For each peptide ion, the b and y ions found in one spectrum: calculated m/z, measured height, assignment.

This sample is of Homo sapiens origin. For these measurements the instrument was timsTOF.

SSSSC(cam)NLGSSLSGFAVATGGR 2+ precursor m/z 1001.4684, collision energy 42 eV
mz:390.210 ab:616 y4
mz:461.247 ab:616 y5
mz:560.315 ab:411 y6
mz:631.352 ab:999 y7
mz:736.293 ab:616 b7
mz:778.421 ab:401 y8
mz:835.442 ab:364 y9
mz:880.346 ab:514 b9
mz:922.474 ab:644 y10
mz:1035.558 ab:373 y11
mz:1080.463 ab:448 b11
mz:1122.590 ab:345 y12
mz:1266.644 ab:448 y14

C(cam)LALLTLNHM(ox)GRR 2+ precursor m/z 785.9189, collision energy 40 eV
mz:274.122 ab:712 b2
mz:345.159 ab:764 b3
mz:458.243 ab:469 b4
mz:672.375 ab:999 b6
mz:786.379 ab:851 y6
mz:1113.595 ab:469 y9
mz:1226.679 ab:408 y10
mz:1297.716 ab:452 y11

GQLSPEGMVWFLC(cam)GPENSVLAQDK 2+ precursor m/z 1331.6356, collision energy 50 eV
mz:299.171 ab:638 b3
mz:461.235 ab:796 y4
mz:574.320 ab:999 y5
mz:612.299 ab:342 b6
mz:800.361 ab:472 b8
mz:899.429 ab:351 b9
mz:1085.508 ab:305 b10
mz:1100.558 ab:620 y10
mz:1317.610 ab:574 y12
mz:1505.692 ab:462 b13

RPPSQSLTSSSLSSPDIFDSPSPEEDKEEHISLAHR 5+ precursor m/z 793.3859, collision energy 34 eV
mz:254.161 ab:659 b2
mz:383.714 ab:644 b7²⁺
mz:434.238 ab:999 b8²⁺
mz:477.754 ab:767 b9²⁺
mz:481.762 ab:912 y8²⁺
mz:521.270 ab:608 b10²⁺
mz:546.283 ab:767 y9²⁺
mz:564.786 ab:833 b11²⁺
mz:566.305 ab:268 b5
mz:583.331 ab:413 y5
mz:610.331 ab:818 y10²⁺
mz:621.328 ab:796 b12²⁺
mz:653.337 ab:449 b6
mz:664.844 ab:984 b13²⁺
mz:696.415 ab:586 y6
mz:708.360 ab:652 b14²⁺
mz:766.421 ab:970 b7
mz:796.887 ab:688 y13²⁺
mz:845.413 ab:977 y14²⁺
mz:867.468 ab:304 b8
mz:888.929 ab:268 y15²⁺
mz:937.456 ab:760 y16²⁺
mz:954.500 ab:500 b9
mz:962.517 ab:405 y8
mz:980.972 ab:753 y17²⁺
mz:1038.485 ab:637 y18²⁺
mz:1041.532 ab:420 b10
mz:1091.559 ab:268 y9
mz:1112.019 ab:861 y19²⁺
mz:1128.564 ab:405 b11
mz:1168.561 ab:521 y20²⁺
mz:1241.648 ab:261 b12
mz:1274.601 ab:673 y22²⁺
mz:1361.633 ab:739 y24²⁺
mz:1415.713 ab:434 b14

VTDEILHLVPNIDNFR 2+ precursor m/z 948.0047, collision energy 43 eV
mz:436.230 ab:242 y3
mz:445.193 ab:548 b4
mz:551.257 ab:620 y4
mz:558.277 ab:202 b5
mz:671.361 ab:353 b6
mz:778.384 ab:287 y6
mz:808.420 ab:685 b7
mz:875.437 ab:640 y7
mz:921.504 ab:627 b8
mz:974.505 ab:359 y8
mz:1020.572 ab:999 b9
mz:1087.589 ab:496 y9
mz:1224.648 ab:248 y10
mz:1231.668 ab:320 b11
mz:1337.732 ab:281 y11
mz:1459.779 ab:888 b13

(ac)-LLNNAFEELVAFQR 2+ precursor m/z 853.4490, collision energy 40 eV
mz:269.186 ab:333 b2
mz:303.178 ab:173 y2
mz:383.229 ab:338 b3
mz:450.246 ab:351 y3
mz:497.272 ab:304 b4
mz:521.283 ab:598 y4
mz:568.309 ab:999 b5
mz:620.352 ab:461 y5
mz:715.377 ab:97 b6
mz:733.436 ab:367 y6
mz:844.420 ab:92 b7
mz:862.478 ab:543 y7
mz:973.463 ab:202 b8
mz:991.521 ab:260 y8
mz:1086.547 ab:322 b9
mz:1138.589 ab:144 y9
mz:1185.615 ab:286 b10
mz:1209.626 ab:89 y10
mz:1256.652 ab:152 b11
mz:1323.669 ab:139 y11
mz:1403.721 ab:131 b12
mz:1437.712 ab:312 y12

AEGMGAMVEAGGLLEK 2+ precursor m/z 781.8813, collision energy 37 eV
mz:258.108 ab:864 b3
mz:389.149 ab:579 b4
mz:389.239 ab:406 y3
mz:446.170 ab:841 b5
mz:502.324 ab:383 y4
mz:517.208 ab:270 b6
mz:559.345 ab:278 y5
mz:616.366 ab:781 y6
mz:648.248 ab:608 b7
mz:687.404 ab:751 y7
mz:747.316 ab:691 b8
mz:816.446 ab:999 y8
mz:876.359 ab:579 b9
mz:915.515 ab:676 y9
mz:947.396 ab:346 b10
mz:1004.418 ab:360 b11
mz:1046.555 ab:443 y10
mz:1117.592 ab:676 y11
mz:1174.614 ab:406 y12
mz:1305.654 ab:579 y13
mz:1362.676 ab:721 y14
mz:1416.650 ab:278 b15

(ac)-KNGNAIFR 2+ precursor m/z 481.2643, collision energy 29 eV
mz:322.187 ab:430 y2
mz:435.271 ab:440 y3
mz:456.220 ab:297 b4
mz:506.309 ab:440 y4
mz:677.373 ab:415 y6
mz:791.416 ab:999 y7

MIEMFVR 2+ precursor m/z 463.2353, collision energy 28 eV
mz:245.132 ab:110 b2
mz:274.187 ab:82 y2
mz:374.174 ab:152 b3
mz:421.256 ab:118 y3
mz:552.296 ab:385 y4
mz:681.339 ab:999 y5
mz:794.423 ab:207 y6

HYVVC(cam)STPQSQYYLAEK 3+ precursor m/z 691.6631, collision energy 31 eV
mz:301.130 ab:209 b2
mz:330.152 ab:333 b5²⁺
mz:347.193 ab:286 y3
mz:400.198 ab:504 b3
mz:424.192 ab:221 b7²⁺
mz:460.277 ab:159 y4
mz:499.266 ab:357 b4
mz:501.251 ab:206 y8²⁺
mz:580.264 ab:289 b10²⁺
mz:613.806 ab:999 y10²⁺
mz:623.340 ab:203 y5
mz:644.293 ab:283 b11²⁺
mz:659.297 ab:253 b5
mz:664.330 ab:141 y11²⁺
mz:725.825 ab:321 b12²⁺
mz:746.329 ab:197 b6
mz:786.403 ab:268 y6
mz:787.861 ab:159 y13²⁺
mz:807.356 ab:307 b13²⁺
mz:837.396 ab:259 y14²⁺
mz:847.377 ab:442 b7
mz:863.898 ab:88 b14²⁺
mz:914.462 ab:130 y7
mz:944.429 ab:150 b8
mz:1001.494 ab:401 y8
mz:1072.488 ab:159 b9
mz:1129.552 ab:153 y9
mz:1159.520 ab:77 b10
mz:1226.605 ab:180 y10

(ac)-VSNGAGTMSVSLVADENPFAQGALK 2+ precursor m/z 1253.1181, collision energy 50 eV
mz:343.161 ab:305 b3
mz:388.255 ab:503 y4
mz:400.183 ab:922 b4
mz:471.220 ab:585 b5
mz:516.314 ab:611 y5
mz:587.351 ab:471 y6
mz:629.289 ab:369 b7
mz:760.329 ab:656 b8
mz:831.472 ab:999 y8
mz:847.361 ab:636 b9
mz:945.515 ab:337 y9
mz:946.430 ab:382 b10
mz:1033.462 ab:636 b11
mz:1074.558 ab:407 y10
mz:1146.546 ab:229 b12
mz:1189.585 ab:350 y11
mz:1245.614 ab:395 b13
mz:1260.622 ab:395 y12
mz:1316.651 ab:522 b14
mz:1359.690 ab:395 y13
mz:1472.774 ab:293 y14
mz:1559.806 ab:522 y15
mz:1658.875 ab:197 y16

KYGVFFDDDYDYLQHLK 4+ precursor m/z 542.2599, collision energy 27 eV
mz:260.197 ab:439 y2
mz:349.187 ab:439 b3
mz:397.256 ab:301 y3
mz:401.235 ab:751 y6²⁺
mz:448.255 ab:264 b4
mz:525.314 ab:285 y4
mz:540.280 ab:550 y8²⁺
mz:595.324 ab:296 b5
mz:597.793 ab:307 y9²⁺
mz:638.398 ab:650 y5
mz:655.307 ab:476 y10²⁺
mz:712.820 ab:999 y11²⁺
mz:786.354 ab:729 y12²⁺
mz:801.462 ab:254 y6
mz:1079.552 ab:386 y8
mz:1194.579 ab:185 y9